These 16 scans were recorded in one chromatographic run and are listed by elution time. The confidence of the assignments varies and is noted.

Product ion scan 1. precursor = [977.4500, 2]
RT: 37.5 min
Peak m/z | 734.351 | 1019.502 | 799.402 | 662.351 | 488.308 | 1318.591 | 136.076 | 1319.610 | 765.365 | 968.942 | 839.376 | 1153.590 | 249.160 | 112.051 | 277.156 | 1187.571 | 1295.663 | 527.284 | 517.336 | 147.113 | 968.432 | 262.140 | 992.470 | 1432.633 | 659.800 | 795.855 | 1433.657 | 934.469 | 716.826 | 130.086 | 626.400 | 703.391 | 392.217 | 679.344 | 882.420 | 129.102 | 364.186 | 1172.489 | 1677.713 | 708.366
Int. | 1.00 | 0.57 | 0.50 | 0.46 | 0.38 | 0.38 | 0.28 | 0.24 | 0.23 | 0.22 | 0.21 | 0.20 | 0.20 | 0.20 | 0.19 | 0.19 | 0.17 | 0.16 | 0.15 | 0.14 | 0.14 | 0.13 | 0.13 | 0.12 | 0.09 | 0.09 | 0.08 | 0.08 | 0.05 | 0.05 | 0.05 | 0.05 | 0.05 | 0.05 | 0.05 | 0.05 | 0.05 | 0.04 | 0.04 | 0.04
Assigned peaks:
* 1318.591 = y12
* 136.076 = immonium Y
* 968.942 = parent-NH3++
* 839.376 = y16++
* 249.160 = a2
* 277.156 = b2
* 147.113 = y1
* 968.432 = parent-H2O++
* 262.140 = y2
* 992.470 = y9
* 1432.633 = y13
* 659.800 = y12++
* 795.855 = y15++
* 716.826 = y13++
* 130.086 = y1-NH3
* 129.102 = y1-H2O
* 364.186 = b3
* 1677.713 = y16
Sequences that fit:
#1 YLSSANPNDNRTSSNADK: 90%
Molecular formula: C78H124N26O33
Bond coverage: 7 of 17

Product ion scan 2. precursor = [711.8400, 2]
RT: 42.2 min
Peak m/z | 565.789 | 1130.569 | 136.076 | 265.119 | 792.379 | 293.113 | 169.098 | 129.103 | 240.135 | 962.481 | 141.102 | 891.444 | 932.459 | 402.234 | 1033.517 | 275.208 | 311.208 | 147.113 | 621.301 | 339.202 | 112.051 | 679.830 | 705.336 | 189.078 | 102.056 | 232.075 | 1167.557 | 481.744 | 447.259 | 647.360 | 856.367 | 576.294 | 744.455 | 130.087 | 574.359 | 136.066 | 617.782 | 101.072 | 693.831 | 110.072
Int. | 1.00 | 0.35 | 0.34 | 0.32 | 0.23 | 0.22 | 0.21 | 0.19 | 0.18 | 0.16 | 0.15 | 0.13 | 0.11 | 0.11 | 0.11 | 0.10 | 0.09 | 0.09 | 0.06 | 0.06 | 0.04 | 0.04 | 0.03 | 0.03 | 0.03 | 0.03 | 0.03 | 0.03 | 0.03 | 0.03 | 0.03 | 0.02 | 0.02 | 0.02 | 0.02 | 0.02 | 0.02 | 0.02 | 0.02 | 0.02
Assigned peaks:
* 565.789 = y11++
* 1130.569 = y11
* 136.076 = immonium Y
* 265.119 = a2
* 792.379 = y7
* 293.113 = b2
* 169.098 = internal PA
* 129.103 = y1-H2O
* 240.135 = internal PAA
* 962.481 = y9
* 141.102 = internal PA-CO
* 891.444 = y8
* 1033.517 = y10
* 275.208 = y2
* 147.113 = y1
* 621.301 = y12-H2O++
* 339.202 = internal PAAV
* 705.336 = y6
* 102.056 = immonium E
* 481.744 = y9++
* 447.259 = y4
* 576.294 = y5
* 130.087 = y1-NH3
Sequences that fit:
#1 YEPAAVSEQ[Deamidated]GDKK: 99%
Molecular formula: C61H95N15O24
Bond coverage: 10 of 12

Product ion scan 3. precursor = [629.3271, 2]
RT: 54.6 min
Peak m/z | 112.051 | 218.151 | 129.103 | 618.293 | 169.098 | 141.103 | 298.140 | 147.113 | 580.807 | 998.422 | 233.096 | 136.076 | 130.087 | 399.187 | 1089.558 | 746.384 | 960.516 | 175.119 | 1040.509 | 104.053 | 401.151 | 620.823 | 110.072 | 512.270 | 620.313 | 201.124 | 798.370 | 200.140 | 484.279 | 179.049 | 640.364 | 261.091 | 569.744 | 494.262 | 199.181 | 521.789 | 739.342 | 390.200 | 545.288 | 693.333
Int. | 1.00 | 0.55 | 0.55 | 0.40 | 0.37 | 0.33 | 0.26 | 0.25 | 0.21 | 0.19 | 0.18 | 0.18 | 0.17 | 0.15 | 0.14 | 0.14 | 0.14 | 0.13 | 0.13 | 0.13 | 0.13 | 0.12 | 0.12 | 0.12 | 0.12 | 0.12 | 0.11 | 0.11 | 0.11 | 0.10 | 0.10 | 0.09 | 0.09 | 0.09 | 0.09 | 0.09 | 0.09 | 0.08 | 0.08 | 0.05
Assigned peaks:
* 218.151 = y2
* 129.103 = y1-H2O
* 618.293 = y6
* 169.098 = b2
* 141.103 = a2
* 298.140 = b3
* 147.113 = y1
* 580.807 = y11++
* 130.087 = y1-NH3
* 399.187 = b4
* 1089.558 = y10
* 746.384 = y7
* 960.516 = y9
* 1040.509 = b10
* 104.053 = immonium M
* 401.151 = internal PMGN[Deamidated]
* 620.823 = parent-NH3++
* 512.270 = b5
* 620.313 = parent-H2O++
* 201.124 = y2-NH3
* 200.140 = y2-H2O
* 484.279 = a5
* 640.364 = b6
* 494.262 = b5-H2O
* 390.200 = y4
* 545.288 = y10++
Sequences that fit:
#1 PAETLKPMGN[Deamidated]AK: 99%
Molecular formula: C54H92N14O18S
Bond coverage: 9 of 11

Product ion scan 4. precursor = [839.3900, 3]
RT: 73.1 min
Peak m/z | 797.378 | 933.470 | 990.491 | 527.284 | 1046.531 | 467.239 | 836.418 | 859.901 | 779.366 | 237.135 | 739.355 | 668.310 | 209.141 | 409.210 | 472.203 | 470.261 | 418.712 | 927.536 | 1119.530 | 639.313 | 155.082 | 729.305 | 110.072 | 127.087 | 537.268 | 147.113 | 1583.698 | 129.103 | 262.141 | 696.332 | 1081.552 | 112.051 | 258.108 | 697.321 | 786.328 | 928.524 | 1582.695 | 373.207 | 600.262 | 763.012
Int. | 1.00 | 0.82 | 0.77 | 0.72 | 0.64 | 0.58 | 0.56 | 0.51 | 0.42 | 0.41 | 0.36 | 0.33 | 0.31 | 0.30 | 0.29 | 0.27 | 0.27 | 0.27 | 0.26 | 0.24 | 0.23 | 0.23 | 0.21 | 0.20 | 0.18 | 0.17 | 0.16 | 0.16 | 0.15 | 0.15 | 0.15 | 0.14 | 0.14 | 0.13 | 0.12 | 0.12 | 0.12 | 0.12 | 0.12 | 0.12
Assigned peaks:
* 797.378 = b8
* 933.470 = y9
* 990.491 = y10
* 527.284 = y5
* 467.239 = y9++
* 836.418 = y8
* 859.901 = y17++
* 779.366 = b8-H2O
* 237.135 = b2
* 739.355 = y7
* 209.141 = a2
* 472.203 = internal PGTTD
* 470.261 = y4
* 418.712 = y8++
* 1119.530 = y11
* 639.313 = b6
* 155.082 = internal PG
* 110.072 = immonium H
* 127.087 = internal PG-CO
* 147.113 = y1
* 1583.698 = b16 iso1
* 129.103 = y1-H2O
* 696.332 = b7
* 258.108 = internal QE
* 1582.695 = b16
* 373.207 = y3
* 600.262 = internal PGTTDQ
Sequences that fit:
#1 HVTTAEGTPGTTDQEGPPPDGPPEK at M+1: 90%
Molecular formula: C106H163N29O42
Bond coverage: 13 of 24

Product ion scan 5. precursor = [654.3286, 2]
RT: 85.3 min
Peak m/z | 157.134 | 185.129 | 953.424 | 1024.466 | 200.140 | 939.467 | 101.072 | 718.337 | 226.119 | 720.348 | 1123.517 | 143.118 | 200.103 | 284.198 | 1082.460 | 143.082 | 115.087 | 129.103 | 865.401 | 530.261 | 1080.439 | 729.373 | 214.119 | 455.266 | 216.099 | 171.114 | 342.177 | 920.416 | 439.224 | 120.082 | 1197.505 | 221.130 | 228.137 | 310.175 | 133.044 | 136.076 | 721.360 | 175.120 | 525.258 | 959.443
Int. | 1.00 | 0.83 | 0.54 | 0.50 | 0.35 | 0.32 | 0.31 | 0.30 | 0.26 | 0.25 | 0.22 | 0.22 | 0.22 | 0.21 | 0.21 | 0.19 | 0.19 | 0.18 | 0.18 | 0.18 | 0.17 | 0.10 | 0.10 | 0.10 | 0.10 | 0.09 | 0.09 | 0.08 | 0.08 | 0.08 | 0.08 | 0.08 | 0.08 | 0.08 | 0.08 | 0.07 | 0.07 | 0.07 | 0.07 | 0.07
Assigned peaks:
* 157.134 = a2
* 185.129 = b2
* 953.424 = y8
* 1024.466 = y9
* 101.072 = immonium Q
* 1123.517 = y10
* 143.118 = internal VA-CO
* 284.198 = b3
* 129.103 = y1-H2O
* 171.114 = internal VA
* 439.224 = y3
* 228.137 = internal VAG
* 310.175 = y2
* 136.076 = immonium Y
Sequences that fit:
#1 AIVAGDQN[Deamidated]VEYK: 45%
#2 AIVAGDQ[Deamidated]NVEYK: 40%

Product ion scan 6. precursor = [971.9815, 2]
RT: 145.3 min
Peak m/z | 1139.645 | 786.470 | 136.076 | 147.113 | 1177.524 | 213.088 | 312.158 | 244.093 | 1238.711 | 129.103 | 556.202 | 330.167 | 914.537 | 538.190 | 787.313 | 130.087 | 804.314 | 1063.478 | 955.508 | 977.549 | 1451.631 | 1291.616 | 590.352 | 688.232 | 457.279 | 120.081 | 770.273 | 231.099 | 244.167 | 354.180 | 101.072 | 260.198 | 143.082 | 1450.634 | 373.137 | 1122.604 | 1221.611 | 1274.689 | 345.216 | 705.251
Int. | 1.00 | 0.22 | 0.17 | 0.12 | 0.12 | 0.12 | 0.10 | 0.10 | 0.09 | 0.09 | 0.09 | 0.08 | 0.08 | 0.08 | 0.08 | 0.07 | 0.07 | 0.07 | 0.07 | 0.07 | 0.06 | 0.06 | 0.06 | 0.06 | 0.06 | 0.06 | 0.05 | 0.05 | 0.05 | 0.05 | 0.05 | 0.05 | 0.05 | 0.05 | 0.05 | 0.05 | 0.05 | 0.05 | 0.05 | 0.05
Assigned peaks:
* 1139.645 = y12
* 786.470 = y8
* 147.113 = y1
* 244.093 = b2
* 1238.711 = y13
* 129.103 = y1-H2O
* 556.202 = b5-H2O
* 914.537 = y10
* 130.087 = y1-NH3
* 804.314 = b7
* 590.352 = y6
* 688.232 = b6-NH3
* 354.180 = internal PQGA
* 101.072 = immonium Q
* 373.137 = b3
* 705.251 = b6
Sequences that fit:
#1 ENENSMVPQGAPVGSLSVK: 90%
Molecular formula: C81H135N23O30S
Bond coverage: 8 of 18

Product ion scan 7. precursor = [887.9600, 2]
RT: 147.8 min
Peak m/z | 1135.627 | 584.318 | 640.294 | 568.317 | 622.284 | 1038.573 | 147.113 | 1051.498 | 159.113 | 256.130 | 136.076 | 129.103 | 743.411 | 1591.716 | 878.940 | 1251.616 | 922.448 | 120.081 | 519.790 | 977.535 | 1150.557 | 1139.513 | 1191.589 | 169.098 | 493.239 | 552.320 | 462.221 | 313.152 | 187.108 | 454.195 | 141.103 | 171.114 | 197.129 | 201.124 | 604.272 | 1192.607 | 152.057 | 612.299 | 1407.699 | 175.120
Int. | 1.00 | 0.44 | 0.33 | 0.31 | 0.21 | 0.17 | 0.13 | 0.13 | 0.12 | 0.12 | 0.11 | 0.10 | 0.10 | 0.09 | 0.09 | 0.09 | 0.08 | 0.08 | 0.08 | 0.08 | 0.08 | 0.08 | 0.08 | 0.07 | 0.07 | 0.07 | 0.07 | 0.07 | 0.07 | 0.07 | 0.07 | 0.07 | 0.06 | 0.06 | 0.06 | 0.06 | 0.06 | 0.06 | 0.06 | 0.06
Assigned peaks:
* 1135.627 = y11
* 584.318 = y6
* 640.294 = b7
* 568.317 = y11++
* 622.284 = b7-H2O
* 1038.573 = y10
* 256.130 = b3
* 120.081 = immonium F
* 519.790 = y10++
* 169.098 = b2
* 493.239 = b6-H2O
* 552.320 = internal PPPFL
* 313.152 = b4
* 141.103 = a2
* 612.299 = a7
* 175.120 = y1
Sequences that fit:
#1 PASGPTEPPPFLPPAGSR: 90%
Molecular formula: C81H123N21O24
Bond coverage: 7 of 17

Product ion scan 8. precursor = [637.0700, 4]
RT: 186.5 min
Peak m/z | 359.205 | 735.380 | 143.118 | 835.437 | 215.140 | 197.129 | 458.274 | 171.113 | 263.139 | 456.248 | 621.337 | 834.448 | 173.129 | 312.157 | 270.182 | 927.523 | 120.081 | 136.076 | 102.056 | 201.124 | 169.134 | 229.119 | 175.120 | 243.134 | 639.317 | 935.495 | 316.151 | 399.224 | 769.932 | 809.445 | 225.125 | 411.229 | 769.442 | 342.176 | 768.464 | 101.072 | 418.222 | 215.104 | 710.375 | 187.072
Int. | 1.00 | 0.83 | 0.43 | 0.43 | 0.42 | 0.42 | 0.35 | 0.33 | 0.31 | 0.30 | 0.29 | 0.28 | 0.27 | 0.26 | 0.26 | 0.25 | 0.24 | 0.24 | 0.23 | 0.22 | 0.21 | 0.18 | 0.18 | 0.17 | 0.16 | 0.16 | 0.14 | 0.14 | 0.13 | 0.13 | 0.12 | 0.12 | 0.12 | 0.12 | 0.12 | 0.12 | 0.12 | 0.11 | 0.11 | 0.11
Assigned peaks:
* 359.205 = y3
* 735.380 = y6
* 143.118 = a2
* 197.129 = internal PV
* 458.274 = y4
* 171.113 = b2
* 263.139 = internal YV
* 621.337 = y5
* 834.448 = y7
* 173.129 = internal TV-CO
* 312.157 = internal PVD
* 270.182 = b3
* 136.076 = immonium Y
* 102.056 = immonium E
* 201.124 = internal TV
* 169.134 = internal PV-CO
* 229.119 = internal VE
* 175.120 = y1
* 935.495 = y8
* 399.224 = b4
* 809.445 = b8
* 342.176 = y3-NH3
* 101.072 = immonium Q
* 215.104 = internal VD
* 710.375 = b7
* 187.072 = internal AD
Sequences that fit:
#1 GLVEPVDVVDNADGTQTVNYVPSR at M+1: 85%
#2 something unlisted: 15%
Molecular formula: C109H174N30O40
Bond coverage: 12 of 23

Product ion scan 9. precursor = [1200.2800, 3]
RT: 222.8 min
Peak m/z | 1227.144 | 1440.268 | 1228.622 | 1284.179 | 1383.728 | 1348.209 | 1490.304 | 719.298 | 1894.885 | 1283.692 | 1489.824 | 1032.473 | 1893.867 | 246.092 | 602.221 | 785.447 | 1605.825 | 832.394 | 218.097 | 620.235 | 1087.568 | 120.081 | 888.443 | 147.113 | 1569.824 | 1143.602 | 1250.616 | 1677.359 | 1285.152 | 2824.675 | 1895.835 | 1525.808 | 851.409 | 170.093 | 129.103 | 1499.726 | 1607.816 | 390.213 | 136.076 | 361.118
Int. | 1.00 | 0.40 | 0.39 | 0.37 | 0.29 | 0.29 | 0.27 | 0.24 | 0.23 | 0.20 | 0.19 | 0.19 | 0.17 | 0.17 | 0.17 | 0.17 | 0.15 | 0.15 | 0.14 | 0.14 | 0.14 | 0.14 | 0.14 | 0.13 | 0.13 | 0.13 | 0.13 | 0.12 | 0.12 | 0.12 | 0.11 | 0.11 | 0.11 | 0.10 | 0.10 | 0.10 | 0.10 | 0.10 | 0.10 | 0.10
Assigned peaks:
* 1227.144 = y23++
* 1440.268 = y27++
* 1383.728 = y26++
* 1348.209 = y25++
* 719.298 = b7
* 1283.692 = y24++
* 1489.824 = y28++
* 1032.473 = b10
* 246.092 = b2
* 602.221 = b6-H2O
* 785.447 = y7
* 832.394 = b8
* 218.097 = a2
* 620.235 = b6
* 1087.568 = y10
* 147.113 = y1
* 1250.616 = y11
* 129.103 = y1-H2O
* 136.076 = immonium Y
* 361.118 = b3
Sequences that fit:
#1 NMDTSAVLAEIPAGPGREPVQTLYSQSPALELDK at M+1: 90%
Molecular formula: C156H253N41O54S
Bond coverage: 12 of 33

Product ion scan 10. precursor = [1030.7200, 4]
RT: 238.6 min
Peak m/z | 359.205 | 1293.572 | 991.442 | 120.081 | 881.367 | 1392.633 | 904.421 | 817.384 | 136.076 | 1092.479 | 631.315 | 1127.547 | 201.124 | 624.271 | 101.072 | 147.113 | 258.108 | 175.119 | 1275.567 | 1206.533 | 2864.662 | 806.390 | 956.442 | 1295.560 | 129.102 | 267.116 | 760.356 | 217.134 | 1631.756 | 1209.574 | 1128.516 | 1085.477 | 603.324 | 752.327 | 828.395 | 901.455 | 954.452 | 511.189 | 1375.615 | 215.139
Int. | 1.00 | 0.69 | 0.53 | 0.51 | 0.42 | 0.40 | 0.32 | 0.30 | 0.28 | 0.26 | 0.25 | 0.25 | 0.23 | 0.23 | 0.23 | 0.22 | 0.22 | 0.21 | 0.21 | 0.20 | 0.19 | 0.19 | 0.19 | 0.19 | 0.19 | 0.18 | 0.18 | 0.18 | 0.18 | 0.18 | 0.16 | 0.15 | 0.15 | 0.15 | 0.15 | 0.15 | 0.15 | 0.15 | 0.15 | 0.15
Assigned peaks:
* 359.205 = y3
* 1293.572 = y13
* 991.442 = y10
* 120.081 = immonium F
* 881.367 = b7
* 1392.633 = y14
* 904.421 = y9
* 817.384 = y8
* 136.076 = immonium Y
* 1092.479 = y11
* 631.315 = y6
* 201.124 = internal LS
* 624.271 = b5
* 101.072 = immonium Q
* 258.108 = internal QE
* 175.119 = y1
* 1275.567 = y13-H2O
* 1206.533 = y12
* 267.116 = a2
* 760.356 = y7
* 752.327 = b6
* 954.452 = y19++
* 511.189 = b4
* 1375.615 = y14-NH3
Sequences that fit:
#1 MYTDIQEPMLSAAQEQFGGN[Deamidated]PFASLVSNTSSGEGSQPSR: 30%
#2 MYTDIQEPMLSAAQ[Deamidated]EQFGGNPFASLVSNTSSGEGSQPSR: 20%
#3 MYTDIQEPMLSAAQEQ[Deamidated]FGGNPFASLVSNTSSGEGSQPSR: 20%
#4 MYTDIQEPMLSAAQEQFGGNPFASLVSNTSSGEGSQPSR at M+1: 15%

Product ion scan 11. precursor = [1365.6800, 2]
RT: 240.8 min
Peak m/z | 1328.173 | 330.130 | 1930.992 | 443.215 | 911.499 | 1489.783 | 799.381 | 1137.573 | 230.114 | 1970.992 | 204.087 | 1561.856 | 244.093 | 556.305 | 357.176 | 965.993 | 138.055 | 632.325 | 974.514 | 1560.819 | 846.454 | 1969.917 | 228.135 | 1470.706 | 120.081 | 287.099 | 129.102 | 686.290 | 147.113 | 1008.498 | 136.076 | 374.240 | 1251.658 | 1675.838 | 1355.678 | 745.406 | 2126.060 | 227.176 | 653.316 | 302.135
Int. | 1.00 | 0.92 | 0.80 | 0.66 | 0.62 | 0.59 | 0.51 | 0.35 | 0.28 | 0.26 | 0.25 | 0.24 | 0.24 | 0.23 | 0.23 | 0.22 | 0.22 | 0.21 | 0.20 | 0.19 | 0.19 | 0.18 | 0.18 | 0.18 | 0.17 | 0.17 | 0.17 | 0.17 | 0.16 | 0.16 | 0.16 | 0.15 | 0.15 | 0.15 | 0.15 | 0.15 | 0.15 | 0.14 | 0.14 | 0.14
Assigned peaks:
* 330.130 = b3
* 1930.992 = y18
* 443.215 = b4
* 1489.783 = y13
* 799.381 = b7
* 1137.573 = y9
* 230.114 = internal QT
* 244.093 = internal NE
* 556.305 = b5
* 357.176 = internal LNE
* 965.993 = y18++
* 632.325 = y5
* 974.514 = y8
* 1560.819 = y14
* 846.454 = y7
* 228.135 = internal LN
* 129.102 = y1-H2O
* 147.113 = y1
* 136.076 = immonium Y
* 374.240 = y3
* 1675.838 = y15
* 745.406 = y6
* 227.176 = internal IL
* 653.316 = b6-NH3
* 302.135 = a3
Sequences that fit:
#1 DDVILNEPSADAPAALYQTIEENIK at M+1: 90%
Molecular formula: C119H189N29O44
Bond coverage: 14 of 24

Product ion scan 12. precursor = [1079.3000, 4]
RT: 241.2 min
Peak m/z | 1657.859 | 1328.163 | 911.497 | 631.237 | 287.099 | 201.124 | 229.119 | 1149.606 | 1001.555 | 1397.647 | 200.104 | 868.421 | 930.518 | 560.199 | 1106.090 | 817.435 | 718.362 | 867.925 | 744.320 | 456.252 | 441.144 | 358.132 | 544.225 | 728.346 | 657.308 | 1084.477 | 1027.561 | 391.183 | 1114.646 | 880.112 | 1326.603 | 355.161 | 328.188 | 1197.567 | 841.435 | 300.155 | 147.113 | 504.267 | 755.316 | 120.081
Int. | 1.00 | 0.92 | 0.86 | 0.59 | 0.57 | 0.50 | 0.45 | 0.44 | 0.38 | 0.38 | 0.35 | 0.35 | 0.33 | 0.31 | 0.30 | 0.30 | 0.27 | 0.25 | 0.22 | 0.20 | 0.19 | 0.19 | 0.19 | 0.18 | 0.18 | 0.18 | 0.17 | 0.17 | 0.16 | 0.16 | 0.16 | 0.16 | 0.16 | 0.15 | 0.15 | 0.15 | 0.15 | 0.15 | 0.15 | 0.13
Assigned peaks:
* 1328.163 = y25++
* 911.497 = y8
* 287.099 = internal DGN
* 1149.606 = y21++
* 1106.090 = y20++
* 456.252 = y8++
* 300.155 = internal ALD
* 147.113 = y1
* 120.081 = immonium F
Sequences that fit:
#1 NMPWFKGWKVTRKDGNASGTTLLEALDC[Carbamidomethyl]ILPPTRPTDK: 60%
#2 something unlisted: 40%

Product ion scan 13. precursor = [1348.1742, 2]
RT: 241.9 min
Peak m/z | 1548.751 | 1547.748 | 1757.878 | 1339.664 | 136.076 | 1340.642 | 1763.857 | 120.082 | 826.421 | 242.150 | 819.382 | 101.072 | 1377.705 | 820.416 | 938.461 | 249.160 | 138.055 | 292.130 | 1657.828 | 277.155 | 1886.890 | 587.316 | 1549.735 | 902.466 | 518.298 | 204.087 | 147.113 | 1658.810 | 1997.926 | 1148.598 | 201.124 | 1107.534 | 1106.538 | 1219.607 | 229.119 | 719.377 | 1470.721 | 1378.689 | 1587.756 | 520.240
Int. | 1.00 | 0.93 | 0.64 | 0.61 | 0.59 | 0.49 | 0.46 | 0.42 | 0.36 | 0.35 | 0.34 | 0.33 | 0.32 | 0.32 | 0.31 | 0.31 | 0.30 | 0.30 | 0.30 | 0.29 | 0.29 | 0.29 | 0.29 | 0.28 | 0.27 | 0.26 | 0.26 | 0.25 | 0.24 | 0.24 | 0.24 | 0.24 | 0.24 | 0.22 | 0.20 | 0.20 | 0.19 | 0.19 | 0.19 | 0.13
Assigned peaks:
* 1548.751 = y13 iso1
* 1547.748 = y13
* 1757.878 = y15
* 1339.664 = parent-NH3++
* 136.076 = immonium Y
* 242.150 = internal LQ
* 101.072 = immonium Q
* 820.416 = y7
* 938.461 = b7
* 249.160 = a2
* 292.130 = internal QY
* 277.155 = b2
* 902.466 = y8-NH3
* 518.298 = b4
* 147.113 = y1
* 1148.598 = b9
* 201.124 = internal VT
* 229.119 = internal DI
* 719.377 = y6
Sequences that fit:
#1 YLLQYQEPIPC[Carbamidomethyl]EQ[Deamidated]LVTALC[Carbamidomethyl]DIK: 90%
Molecular formula: C121H191N27O38S2
Bond coverage: 7 of 21

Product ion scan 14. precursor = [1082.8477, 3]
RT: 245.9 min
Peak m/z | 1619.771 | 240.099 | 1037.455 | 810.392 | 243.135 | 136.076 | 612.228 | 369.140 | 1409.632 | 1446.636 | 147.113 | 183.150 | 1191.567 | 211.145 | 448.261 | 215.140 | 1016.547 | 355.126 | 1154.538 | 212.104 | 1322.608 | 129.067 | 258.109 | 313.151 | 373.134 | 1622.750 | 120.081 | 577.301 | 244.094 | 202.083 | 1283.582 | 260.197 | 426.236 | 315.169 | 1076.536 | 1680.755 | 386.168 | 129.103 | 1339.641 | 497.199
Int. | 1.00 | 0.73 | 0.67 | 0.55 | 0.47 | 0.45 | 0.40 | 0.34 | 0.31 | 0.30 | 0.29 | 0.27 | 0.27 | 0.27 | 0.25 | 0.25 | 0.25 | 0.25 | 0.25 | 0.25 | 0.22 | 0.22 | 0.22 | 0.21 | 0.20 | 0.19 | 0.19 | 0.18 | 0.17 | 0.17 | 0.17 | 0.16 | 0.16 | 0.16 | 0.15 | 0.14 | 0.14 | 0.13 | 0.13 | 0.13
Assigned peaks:
* 1619.771 = y14
* 240.099 = b2
* 1037.455 = b9
* 810.392 = y14++
* 243.135 = internal EL
* 136.076 = immonium Y
* 612.228 = b5
* 369.140 = b3
* 1409.632 = y12
* 147.113 = y1
* 183.150 = internal LP-CO
* 1191.567 = y10
* 211.145 = internal LP
* 448.261 = y4
* 215.140 = internal EL-CO
* 355.126 = internal EQD-H2O
* 212.104 = a2
* 1322.608 = y11
* 258.109 = internal QE
* 313.151 = internal PTN
* 373.134 = internal EQD
* 577.301 = y5
* 244.094 = internal QD
* 202.083 = internal SN
* 260.197 = y2
* 426.236 = internal PTNL
* 315.169 = internal ISN
* 1076.536 = y9
* 386.168 = internal QEQ
* 129.103 = y1-H2O
* 497.199 = b4
Sequences that fit:
#1 [Gln->pyro-Glu]-QQEQDPTNLYISNLPLSMDEQELEGMLK: 99%
Molecular formula: C139H220N34O51S2
Bond coverage: 14 of 27

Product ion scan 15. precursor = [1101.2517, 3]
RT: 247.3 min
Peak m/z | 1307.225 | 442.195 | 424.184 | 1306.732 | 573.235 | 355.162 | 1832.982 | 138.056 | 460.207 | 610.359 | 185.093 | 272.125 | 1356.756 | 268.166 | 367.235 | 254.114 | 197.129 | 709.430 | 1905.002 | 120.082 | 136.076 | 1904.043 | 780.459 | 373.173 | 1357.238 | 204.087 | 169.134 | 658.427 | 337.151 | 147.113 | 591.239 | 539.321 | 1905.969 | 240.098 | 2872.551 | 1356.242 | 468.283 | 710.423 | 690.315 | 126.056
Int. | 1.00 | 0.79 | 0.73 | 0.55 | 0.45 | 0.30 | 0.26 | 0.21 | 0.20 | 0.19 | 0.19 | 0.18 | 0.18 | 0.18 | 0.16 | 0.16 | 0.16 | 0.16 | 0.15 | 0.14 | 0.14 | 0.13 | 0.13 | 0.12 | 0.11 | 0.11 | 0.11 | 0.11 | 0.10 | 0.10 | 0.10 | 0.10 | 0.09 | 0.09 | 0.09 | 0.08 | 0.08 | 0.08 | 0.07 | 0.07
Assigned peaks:
* 1307.225 = y25++ iso1
* 442.195 = b5-H2O
* 1306.732 = y25++
* 573.235 = b6-H2O
* 355.162 = b4-H2O
* 1832.982 = y16
* 460.207 = b5
* 185.093 = b2
* 272.125 = b3
* 268.166 = internal PVA
* 367.235 = internal VPVA
* 254.114 = b3-H2O
* 197.129 = internal VP
* 120.082 = immonium F
* 373.173 = b4
* 169.134 = internal VP-CO
* 658.427 = y5
* 147.113 = y1
* 539.321 = internal PVAVTA
* 468.283 = internal PVAVT
* 690.315 = b7
Sequences that fit:
#1 [Acetyl]-AASTSMVPVAVTAAVAPVLSINSDFSDLREIK: 90%
Molecular formula: C145H241N37O48S
Bond coverage: 8 of 31

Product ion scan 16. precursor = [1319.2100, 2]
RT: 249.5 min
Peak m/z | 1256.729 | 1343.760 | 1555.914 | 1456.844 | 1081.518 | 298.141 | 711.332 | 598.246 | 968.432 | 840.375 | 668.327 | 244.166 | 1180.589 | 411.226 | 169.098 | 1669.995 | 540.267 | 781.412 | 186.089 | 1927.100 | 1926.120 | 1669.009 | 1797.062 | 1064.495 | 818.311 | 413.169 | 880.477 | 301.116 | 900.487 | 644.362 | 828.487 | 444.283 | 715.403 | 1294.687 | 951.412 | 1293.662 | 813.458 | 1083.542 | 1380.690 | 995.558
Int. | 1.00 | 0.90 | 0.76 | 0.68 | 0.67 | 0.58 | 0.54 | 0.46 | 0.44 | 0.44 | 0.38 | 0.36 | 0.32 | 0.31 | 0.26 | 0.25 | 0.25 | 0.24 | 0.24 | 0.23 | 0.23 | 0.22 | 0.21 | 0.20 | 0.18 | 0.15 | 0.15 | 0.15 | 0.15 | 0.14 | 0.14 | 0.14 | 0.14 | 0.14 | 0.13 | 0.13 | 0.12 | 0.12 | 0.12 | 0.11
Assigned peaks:
* 1256.729 = y12
* 1343.760 = y13
* 1555.914 = y15
* 1456.844 = y14
* 1081.518 = b10
* 298.141 = internal PAE
* 711.332 = b7
* 598.246 = b6
* 968.432 = b9
* 840.375 = b8
* 668.327 = internal PAELEQ
* 244.166 = y2
* 1180.589 = b11
* 411.226 = internal PAEL
* 169.098 = internal PA
* 540.267 = internal PAELE
* 186.089 = b2
* 1926.120 = y18
* 1669.009 = y16
* 1797.062 = y17
* 1064.495 = b10-NH3
* 413.169 = internal DPAE
* 301.116 = b3
* 644.362 = y6
* 828.487 = y8
* 444.283 = y4
* 715.403 = y7
* 951.412 = b9-NH3
* 1293.662 = b12
* 1380.690 = b13
Sequences that fit:
#1 NADPAELEQIVLSPAFILAAESLPK at M+1: 90%
Molecular formula: C120H194N28O38
Bond coverage: 15 of 24

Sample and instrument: The sample was prepared from Homo sapiens. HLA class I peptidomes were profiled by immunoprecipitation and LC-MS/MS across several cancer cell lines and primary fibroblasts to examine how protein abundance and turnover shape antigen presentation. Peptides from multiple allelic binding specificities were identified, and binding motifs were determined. The fragmentation method was HCD.